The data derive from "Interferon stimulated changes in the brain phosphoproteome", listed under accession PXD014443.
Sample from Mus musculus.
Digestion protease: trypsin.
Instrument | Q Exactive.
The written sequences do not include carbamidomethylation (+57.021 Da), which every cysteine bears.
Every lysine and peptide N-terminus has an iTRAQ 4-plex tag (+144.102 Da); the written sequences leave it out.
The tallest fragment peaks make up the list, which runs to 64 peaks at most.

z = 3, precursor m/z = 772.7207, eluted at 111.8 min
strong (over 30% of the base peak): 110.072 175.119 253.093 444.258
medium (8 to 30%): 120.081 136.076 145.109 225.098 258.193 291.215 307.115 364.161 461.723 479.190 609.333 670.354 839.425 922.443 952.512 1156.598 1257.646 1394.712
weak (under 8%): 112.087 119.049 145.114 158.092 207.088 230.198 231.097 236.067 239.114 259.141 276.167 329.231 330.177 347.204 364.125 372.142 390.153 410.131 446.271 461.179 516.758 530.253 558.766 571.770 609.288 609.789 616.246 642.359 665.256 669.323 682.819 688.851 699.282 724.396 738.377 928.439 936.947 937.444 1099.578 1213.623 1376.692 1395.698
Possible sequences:
* IADPEHDHTGFLTEYVATR (very strong)
Formula: C100[13C]3H154N27[15N]O33
Calculated mass: 2315.1304 Da
Cleavages seen: 16 of 18
Source protein: Mitogen-activated protein kinase 3 (Mapk3, Q63844)
Protein positions: 191-209
Protein's organism: Mus musculus
Peak assignments: 175.119 y1; 276.167 y2; 347.204 y3; 446.271 y4; 609.333 y5; 738.377 y6; 839.425 y7; 952.512 y8; 1099.578 y9; 1156.598 y10; 1257.646 y11; 1394.712 y12; 936.947 y16^2+; 258.193 b1; 329.231 b2; 444.258 b3; 670.354 b5; 922.443 b7; 461.723 b7^2+; 530.253 b8^2+; 609.288 b10^2+; 682.819 b11^2+; 158.092 y1-NH3; 259.141 y2-NH3; 330.177 y3-NH3; 1376.692 y12-H2O; 688.851 y12-H2O^2+; 928.439 y16-NH3^2+; 571.770 b9-H2O^2+; 230.198 a1; 642.359 a5; 225.098 int HD-CO; 231.097 int TE; 239.114 int HT; 253.093 int HD; 364.161 int PEH; 390.153 int HDH; 479.190 int DPEH; 616.246 int PEHDH; 110.072 Imm-H; 112.087 Imm-R-NH3; 120.081 Imm-F; 136.076 Imm-Y; 145.109 whole tag; 609.789 b10^2+ isotope; 937.444 y16^2+ isotope